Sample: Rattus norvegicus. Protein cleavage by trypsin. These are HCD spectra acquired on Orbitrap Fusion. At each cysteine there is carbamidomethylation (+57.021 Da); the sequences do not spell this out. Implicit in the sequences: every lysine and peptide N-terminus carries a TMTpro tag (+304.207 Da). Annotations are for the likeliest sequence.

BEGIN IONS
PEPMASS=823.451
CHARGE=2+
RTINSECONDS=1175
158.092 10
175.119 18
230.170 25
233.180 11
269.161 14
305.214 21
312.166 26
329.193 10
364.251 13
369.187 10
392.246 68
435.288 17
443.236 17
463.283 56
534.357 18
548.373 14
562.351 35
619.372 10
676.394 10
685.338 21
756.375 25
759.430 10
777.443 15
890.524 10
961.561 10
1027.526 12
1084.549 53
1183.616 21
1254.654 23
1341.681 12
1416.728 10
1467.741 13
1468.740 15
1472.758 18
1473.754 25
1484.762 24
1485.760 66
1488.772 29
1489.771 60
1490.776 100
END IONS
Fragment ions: 158.092 y1-NH3; 175.119 y1; 305.214 intact tag; 312.166 y3-NH3; 329.193 y3; 364.251 a1; 369.187 y4-NH3; 392.246 b1; 435.288 a2; 443.236 y5; 463.283 b2; 534.357 a3; 562.351 b3; 619.372 b4; 676.394 b5; 685.338 y8; 756.375 y9; 759.430 b6-H2O; 777.443 b6; 890.524 b7; 961.561 b8; 1027.526 y12; 1084.549 y13; 1183.616 y14; 1254.654 y15
Candidate peptides: {"SAVGGTLAGGQGGPGR": "confident, 99%"}
Modifications: only the fixed ones | Formula: C62[13C]7H117N21[15N]2O23 | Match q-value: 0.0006 | Protein's organism: Rattus norvegicus | Observed mass: 1644.887 Da | Residues the ladder does not order: G9-Q11, P14-G15